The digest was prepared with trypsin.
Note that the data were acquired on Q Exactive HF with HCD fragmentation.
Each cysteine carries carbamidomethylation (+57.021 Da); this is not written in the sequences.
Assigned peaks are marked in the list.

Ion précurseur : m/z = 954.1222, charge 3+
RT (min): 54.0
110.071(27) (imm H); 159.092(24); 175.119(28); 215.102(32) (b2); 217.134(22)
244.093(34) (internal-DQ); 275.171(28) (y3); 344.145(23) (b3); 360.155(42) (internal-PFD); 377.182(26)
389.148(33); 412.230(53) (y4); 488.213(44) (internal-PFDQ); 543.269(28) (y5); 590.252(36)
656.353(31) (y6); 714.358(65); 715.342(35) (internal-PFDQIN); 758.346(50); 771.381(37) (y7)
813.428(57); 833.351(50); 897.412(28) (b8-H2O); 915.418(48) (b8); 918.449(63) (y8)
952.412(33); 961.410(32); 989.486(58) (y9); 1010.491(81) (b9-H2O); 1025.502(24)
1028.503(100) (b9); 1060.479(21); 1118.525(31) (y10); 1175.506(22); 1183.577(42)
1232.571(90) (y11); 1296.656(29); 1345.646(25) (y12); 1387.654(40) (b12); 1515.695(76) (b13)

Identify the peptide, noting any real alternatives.
VDEFVTHSLPFDQINEAFDLMHAGK (99%)

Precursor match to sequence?
Error in ppm: -3.1 (calculated m/z 954.1252).

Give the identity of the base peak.
m/z 1028.503 represents b9, namely the first 9 residues (VDEFVTHSL), charge 1+.